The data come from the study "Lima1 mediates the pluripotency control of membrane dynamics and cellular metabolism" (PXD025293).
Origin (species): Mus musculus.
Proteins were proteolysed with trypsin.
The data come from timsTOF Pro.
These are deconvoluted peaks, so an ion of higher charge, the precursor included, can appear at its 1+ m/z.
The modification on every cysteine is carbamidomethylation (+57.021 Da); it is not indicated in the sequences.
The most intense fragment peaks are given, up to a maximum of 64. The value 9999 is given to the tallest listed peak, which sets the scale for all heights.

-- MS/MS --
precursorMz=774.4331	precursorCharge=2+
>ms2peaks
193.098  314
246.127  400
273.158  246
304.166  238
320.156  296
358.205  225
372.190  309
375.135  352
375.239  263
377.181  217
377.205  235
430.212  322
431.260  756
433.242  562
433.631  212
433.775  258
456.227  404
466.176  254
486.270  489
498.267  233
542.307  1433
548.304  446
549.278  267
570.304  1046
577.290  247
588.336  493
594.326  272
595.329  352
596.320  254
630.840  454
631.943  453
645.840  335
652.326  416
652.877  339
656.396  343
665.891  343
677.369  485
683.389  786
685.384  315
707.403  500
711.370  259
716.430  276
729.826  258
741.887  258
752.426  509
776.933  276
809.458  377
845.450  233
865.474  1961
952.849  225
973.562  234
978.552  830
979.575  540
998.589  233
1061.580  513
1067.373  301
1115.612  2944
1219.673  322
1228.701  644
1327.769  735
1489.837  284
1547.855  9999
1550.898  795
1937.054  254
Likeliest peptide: GYVLHIGTIYGNLK
Certainty: near certain
Modified residues: none; Formula: C73H114N18O19; Share of listed intensity explained: 59%; Cleavages seen: 8 of 13; From protein: Alanine--tRNA ligase, cytoplasmic (Aars1, Q8BGQ7); Taxon: Mus musculus; Neutral mass: 1546.852 Da
Explained peaks:
- 193.10: a2
- 320.16: b3
- 431.26: y4
- 433.24: b4
- 542.31: a5
- 570.30: b5
- 577.29: y5-NH3
- 594.33: y5
- 683.39: b6
- 707.40: y6
- 865.47: y8
- 978.55: y9
- 1115.61: y10
- 1228.70: y11
- 1327.77: y12
- 1547.86: p